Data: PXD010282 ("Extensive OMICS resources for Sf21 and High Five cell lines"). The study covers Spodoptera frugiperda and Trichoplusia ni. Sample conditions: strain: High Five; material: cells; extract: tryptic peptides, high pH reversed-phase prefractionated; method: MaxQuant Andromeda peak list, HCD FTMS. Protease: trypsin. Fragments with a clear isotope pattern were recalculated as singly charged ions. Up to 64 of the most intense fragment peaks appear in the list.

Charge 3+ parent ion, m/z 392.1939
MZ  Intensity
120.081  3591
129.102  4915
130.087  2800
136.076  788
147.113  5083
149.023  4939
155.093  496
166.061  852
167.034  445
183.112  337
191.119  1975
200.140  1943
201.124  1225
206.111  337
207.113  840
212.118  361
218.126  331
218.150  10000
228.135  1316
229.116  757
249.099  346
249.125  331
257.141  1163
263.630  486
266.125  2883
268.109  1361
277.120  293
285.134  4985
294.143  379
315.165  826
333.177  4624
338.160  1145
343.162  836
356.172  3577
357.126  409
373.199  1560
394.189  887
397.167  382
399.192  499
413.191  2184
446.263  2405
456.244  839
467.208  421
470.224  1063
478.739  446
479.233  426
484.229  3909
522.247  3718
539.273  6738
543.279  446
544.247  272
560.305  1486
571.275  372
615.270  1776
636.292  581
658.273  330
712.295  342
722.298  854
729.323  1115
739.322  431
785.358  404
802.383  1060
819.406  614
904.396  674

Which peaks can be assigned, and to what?
120.081 (immonium F); 129.102 (y1-H2O); 130.087 (y1-NH3); 147.113 (y1); 191.119 (a2); 200.140 (y2-H2O); 201.124 (y2-NH3); 218.150 (y2); 228.135 (int NL); 257.141 (int FH-CO); 266.125 (int HQ); 285.134 (int FH); 315.165 (y3-H2O); 333.177 (y3); 338.160 (b3-H2O); 343.162 (int NLD); 356.172 (b3); 397.167 (int HQM); 413.191 (b7-NH3++); 446.263 (y4); 467.208 (b4-NH3); 470.224 (y8-NH3++); 478.739 (y8++); 484.229 (b4); 543.279 (y5-NH3); 560.305 (y5); 615.270 (b5); 712.295 (b6-NH3); 729.323 (b6); 802.383 (y7-NH3); 819.406 (y7)

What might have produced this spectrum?
AFHQMNLDAK, probability 99%

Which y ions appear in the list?
y1, y2, y3, y4, y5, y7 and y8.